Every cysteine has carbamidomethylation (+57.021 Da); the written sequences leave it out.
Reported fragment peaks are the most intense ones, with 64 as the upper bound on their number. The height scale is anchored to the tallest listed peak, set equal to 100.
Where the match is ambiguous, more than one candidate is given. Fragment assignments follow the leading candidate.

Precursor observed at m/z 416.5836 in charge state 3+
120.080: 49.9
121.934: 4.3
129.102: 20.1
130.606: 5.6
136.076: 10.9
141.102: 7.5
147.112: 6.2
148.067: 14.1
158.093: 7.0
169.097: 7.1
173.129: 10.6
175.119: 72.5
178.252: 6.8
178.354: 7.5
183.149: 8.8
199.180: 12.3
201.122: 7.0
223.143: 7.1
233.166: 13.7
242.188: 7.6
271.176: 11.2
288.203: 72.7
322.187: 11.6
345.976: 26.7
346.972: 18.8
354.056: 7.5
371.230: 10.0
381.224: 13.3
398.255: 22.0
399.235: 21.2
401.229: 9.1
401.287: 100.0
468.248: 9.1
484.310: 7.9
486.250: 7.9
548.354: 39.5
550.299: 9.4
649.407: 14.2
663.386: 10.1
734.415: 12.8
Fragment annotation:
y(1) +R: 175.119
y(2) +L: 288.203
y(3) +L: 401.287
y(4) +F: 548.354
y(5) +T: 649.407
b(2) +IK: 242.188
b(3) +E: 371.230
b(4) +L: 484.310
y(1)-NH3: 158.093
y(2)-NH3: 271.176
F immonium: 120.080
Peptide call: IKELDTFLLR [near certain, 99%]
Modified residues: none
Explained intensity: 54%
Bond coverage: 8 of 9
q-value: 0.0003
Precursor neutral mass: 1246.729 Da
Order taken from the database: I1-K2

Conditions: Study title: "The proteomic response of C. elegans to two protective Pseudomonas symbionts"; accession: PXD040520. Source organism: Caenorhabditis elegans. Experimental condition: material: whole body; genotype: wild type; treatment: Escherichia coli OP50 (control); time: 12 h post L4 (young adult); medium: peptone-free medium plates. Enzymatic digestion was performed using trypsin. Instrument: Orbitrap Fusion Lumos; fragmentation: HCD.